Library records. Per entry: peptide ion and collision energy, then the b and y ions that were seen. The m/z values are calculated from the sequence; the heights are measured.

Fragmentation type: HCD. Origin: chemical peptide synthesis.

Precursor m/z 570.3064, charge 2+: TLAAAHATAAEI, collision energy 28
132.102 91 y1
215.139 95 b2
261.145 21 y2
286.176 21 b3
332.182 7 y3
357.213 4 b4
369.201 4 b8^2+
403.219 2 y4
404.719 16 b9^2+
428.250 2 b5
440.238 16 b10^2+
504.759 14 b11^2+
565.309 13 b6
636.346 21 b7
712.362 3 y7
737.394 23 b8
783.400 6 y8
808.431 45 b9
854.437 14 y9
879.468 100 b10
925.474 63 y10
1008.511 99 b11
1038.558 1 y11

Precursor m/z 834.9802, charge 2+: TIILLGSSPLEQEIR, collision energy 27
175.119 3 y1
215.139 24 b2
288.203 3 y2
328.223 42 b3
417.246 2 y3
441.307 30 b4
545.304 4 y4
554.391 6 b5
611.413 2 b6
614.830 6 y11^2+
671.372 4 y12^2+
674.347 3 y5
698.445 1 b7
727.914 2 y13^2+
785.477 2 b8
884.484 37 y7
971.516 19 y8
1058.548 23 y9
1115.569 100 y10
1228.653 36 y11
1341.737 16 y12
1454.821 4 y13

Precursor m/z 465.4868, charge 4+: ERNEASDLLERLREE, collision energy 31
148.060 3 y1
265.122 4 b4^2+
286.151 2 b2
300.640 1 b5^2+
351.698 3 y5^2+
400.194 6 b3
416.220 4 y6^2+
472.762 20 y7^2+
529.237 22 b4
529.304 33 y8^2+
546.288 1 y4
586.817 37 y9^2+
600.274 8 b5
630.333 100 y10^2+
665.852 11 y11^2+
802.333 2 b7

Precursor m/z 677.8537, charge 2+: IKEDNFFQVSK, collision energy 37
147.113 38 y1
234.145 100 y2
242.186 25 b2
333.213 44 y3
371.229 20 b3
461.272 32 y4
486.256 7 b4
608.340 36 y5
621.312 25 y10^2+
747.367 11 b6
755.409 13 y6
869.452 15 y7
894.436 6 b7
984.479 18 y8
1022.494 5 b8
1113.521 35 y9
1121.563 1 b9
1241.616 5 y10

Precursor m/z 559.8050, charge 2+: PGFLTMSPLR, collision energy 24
155.081 38 b2
175.119 6 y1
302.150 63 b3
385.256 10 y3
415.234 32 b4
472.288 22 y4
482.768 5 y8^2+
516.282 11 b5
603.328 49 y5
704.376 100 y6
734.354 5 b7
817.460 43 y7
964.528 27 y8
1021.550 34 y9

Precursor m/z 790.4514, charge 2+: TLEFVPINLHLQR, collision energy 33
175.119 4 y1
215.139 36 b2
303.178 4 y2
344.182 43 b3
390.727 1 y6^2+
416.262 4 y3
491.250 16 b4
495.796 17 y8^2+
545.330 3 y9^2+
553.320 6 y4
590.318 2 b5
666.405 3 y5
780.448 7 y6
893.532 3 y7
990.584 100 y8
1089.653 9 y9
1236.721 6 y10
1365.764 4 y11

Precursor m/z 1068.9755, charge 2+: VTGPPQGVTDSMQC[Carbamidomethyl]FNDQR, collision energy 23
303.178 18 y2
736.399 18 b8
839.346 9 y6
940.407 55 y16^2+
952.473 9 b10
968.917 100 y17^2+
1019.441 9 y18^2+
1401.552 18 y11

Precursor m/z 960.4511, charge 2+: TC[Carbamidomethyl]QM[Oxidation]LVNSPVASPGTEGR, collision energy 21
175.119 5 y1
232.140 12 y2
361.183 6 y3
537.180 11 b4
616.305 100 y6
650.264 19 b5
703.337 50 y7
749.332 57 b6
774.374 33 y8
829.912 21 y16^2+
863.375 22 b7
950.407 37 b8
970.495 58 y10
1057.527 44 y11
1146.528 14 b10
1171.570 74 y12
1217.565 27 b11
1270.639 30 y13
1304.597 34 b12
1383.723 10 y14
1688.762 7 b16

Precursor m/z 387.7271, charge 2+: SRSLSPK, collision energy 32
147.113 23 y1
244.140 5 b2
244.166 38 y2
266.148 5 b5^2+
314.674 1 b6^2+
331.172 5 b3
331.198 2 y3
444.257 16 b4
531.289 100 b5
628.341 2 b6

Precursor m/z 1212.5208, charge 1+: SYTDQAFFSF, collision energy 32
166.086 10 y1
251.103 88 b2
253.118 32 y2
352.150 62 b3
400.187 7 y3
467.177 59 b4
595.236 29 b5
666.273 100 b6
813.341 29 b7
960.410 6 b8

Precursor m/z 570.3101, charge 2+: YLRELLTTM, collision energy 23
150.058 52 y1
251.106 100 y2
277.155 4 b2
352.154 29 y3
394.737 2 b6^2+
433.256 5 b3
445.261 7 b7^2+
465.238 8 y4
495.785 23 b8^2+
562.298 54 b4
675.382 20 b5
707.364 1 y6
788.466 70 b6
863.466 16 y7
889.514 97 b7
976.550 1 y8
990.562 51 b8

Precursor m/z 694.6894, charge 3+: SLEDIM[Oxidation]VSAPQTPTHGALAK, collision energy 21
201.123 44 b2
330.166 15 b3
397.730 5 y8^2+
445.193 22 b4
558.277 20 b5
560.809 41 y11^2+
596.328 22 y12^2+
639.844 80 y13^2+
689.378 59 y14^2+
705.312 10 b6
762.896 100 y15^2+
794.452 10 y8
804.381 12 b7
819.438 22 y16^2+
876.951 46 y17^2+
891.413 2 b8
895.500 2 y9
932.959 5 b18^2+
941.472 61 y18^2+
962.450 2 b9
1120.611 7 y11

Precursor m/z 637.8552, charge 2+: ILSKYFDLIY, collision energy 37
182.081 100 y1
227.175 39 b2
295.165 21 y2
314.207 7 b3
442.302 14 b4
605.366 34 b5
752.434 26 b6
867.461 81 b7
980.545 36 b8